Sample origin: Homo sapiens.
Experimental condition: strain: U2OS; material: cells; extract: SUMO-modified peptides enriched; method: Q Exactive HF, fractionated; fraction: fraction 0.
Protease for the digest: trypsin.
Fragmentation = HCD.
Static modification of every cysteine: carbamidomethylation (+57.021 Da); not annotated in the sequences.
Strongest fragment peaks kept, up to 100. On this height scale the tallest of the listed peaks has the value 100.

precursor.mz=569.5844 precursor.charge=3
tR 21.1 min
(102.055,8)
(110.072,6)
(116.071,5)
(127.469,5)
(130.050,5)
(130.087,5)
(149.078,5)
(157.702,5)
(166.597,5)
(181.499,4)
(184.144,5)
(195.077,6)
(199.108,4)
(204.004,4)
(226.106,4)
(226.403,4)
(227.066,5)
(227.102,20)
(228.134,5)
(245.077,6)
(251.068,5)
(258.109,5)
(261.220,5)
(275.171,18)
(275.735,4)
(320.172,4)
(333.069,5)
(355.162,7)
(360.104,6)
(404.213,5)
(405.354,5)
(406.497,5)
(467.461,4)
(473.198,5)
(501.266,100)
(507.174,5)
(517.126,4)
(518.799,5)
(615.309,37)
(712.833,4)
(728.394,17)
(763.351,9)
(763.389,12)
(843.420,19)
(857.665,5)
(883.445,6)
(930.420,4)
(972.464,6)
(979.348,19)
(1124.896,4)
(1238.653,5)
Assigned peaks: 275.171 [y2+], 404.213 [y3+], 501.266 [y4+], 615.309 [y5+], 728.394 [y6+], 843.420 [y7+], 972.464 [y8+], 979.348 [b9+], 130.087 [y1-NH3+], 258.109 [b3-H2O+], 473.198 [b5-H2O+], 199.108 [internal PE-CO], 227.066 [internal ED-H2O], 227.102 [internal PE], 228.134 [internal LN], 245.077 [internal ED], 355.162 [internal PEQ], 360.104 [internal DED], 102.055 [imm. E]
Candidate peptides:
1. TSSTNEDEDLNPEQK (0.99)
Calculated mass: 1705.7279 Da; Precursor error: +2.1 ppm; Matched intensity: 64%; Protein match: Transcription factor 12 (TCF12, Q99081); Protein's organism: Homo sapiens; Precursor neutral mass: 1705.731 Da